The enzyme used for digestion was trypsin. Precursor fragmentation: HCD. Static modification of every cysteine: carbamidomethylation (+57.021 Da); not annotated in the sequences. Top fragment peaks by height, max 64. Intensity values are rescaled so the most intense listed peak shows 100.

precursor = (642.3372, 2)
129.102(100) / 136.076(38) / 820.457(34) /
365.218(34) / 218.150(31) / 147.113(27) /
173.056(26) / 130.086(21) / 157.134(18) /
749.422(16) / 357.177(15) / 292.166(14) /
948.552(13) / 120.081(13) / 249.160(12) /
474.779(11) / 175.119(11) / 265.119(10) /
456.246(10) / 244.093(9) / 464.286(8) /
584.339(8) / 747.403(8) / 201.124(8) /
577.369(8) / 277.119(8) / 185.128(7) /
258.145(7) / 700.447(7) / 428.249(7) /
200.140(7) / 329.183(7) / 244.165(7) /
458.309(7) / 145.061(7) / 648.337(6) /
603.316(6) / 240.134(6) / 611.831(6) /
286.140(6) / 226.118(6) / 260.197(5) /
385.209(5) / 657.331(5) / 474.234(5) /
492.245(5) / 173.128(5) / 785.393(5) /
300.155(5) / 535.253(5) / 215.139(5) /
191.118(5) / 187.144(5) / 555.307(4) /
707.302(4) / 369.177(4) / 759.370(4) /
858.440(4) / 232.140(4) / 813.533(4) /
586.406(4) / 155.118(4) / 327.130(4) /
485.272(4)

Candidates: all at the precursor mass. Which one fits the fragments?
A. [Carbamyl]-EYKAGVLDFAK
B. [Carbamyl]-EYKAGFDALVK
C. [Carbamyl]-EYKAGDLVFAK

Answer: C

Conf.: 99%
Annotated peaks: y1 147.113, y2 218.150, y3 365.218, y4 464.286, y5 577.369, y7 749.422, y8 820.457, y9 948.552, y9++ 474.779, b1 173.056, b4 535.253, b6 707.302, y1-H2O 129.102, y1-NH3 130.086, y2-H2O 200.140, y2-NH3 201.124, a1 145.061, internal-AGD 244.093, internal-GDL 286.140, internal-YK 292.166, internal-AGDL 357.177, internal-GDLV 385.209, imm F 120.081, imm Y 136.076